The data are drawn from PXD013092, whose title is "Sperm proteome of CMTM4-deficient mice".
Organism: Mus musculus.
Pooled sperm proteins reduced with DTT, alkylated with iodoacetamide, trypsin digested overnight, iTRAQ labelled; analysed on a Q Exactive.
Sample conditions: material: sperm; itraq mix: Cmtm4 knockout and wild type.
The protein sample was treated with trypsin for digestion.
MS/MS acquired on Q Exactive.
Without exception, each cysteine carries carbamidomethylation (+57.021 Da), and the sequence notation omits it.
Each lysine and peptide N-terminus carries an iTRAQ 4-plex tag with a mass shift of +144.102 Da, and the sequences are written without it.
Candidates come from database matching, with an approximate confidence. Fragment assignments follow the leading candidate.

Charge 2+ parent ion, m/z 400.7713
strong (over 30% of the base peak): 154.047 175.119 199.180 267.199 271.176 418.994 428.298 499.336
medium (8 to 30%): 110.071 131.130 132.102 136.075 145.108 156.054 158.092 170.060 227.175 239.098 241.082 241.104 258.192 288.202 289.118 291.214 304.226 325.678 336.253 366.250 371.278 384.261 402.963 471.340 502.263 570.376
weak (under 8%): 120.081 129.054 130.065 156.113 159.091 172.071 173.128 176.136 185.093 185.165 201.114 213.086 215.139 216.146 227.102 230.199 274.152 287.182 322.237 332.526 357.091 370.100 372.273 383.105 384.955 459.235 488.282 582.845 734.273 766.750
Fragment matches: y1 at 132.102, b1 at 258.192, b2 at 371.278, b3 at 428.298, b4 at 499.336, b5 at 570.376, a1 at 230.199, a4 at 471.340, whole tag at 145.108
Call: LLGAAVI (30%) or LIGAAVI (30%) or LLGAAVL (30%)
Observed mass: 799.528 Da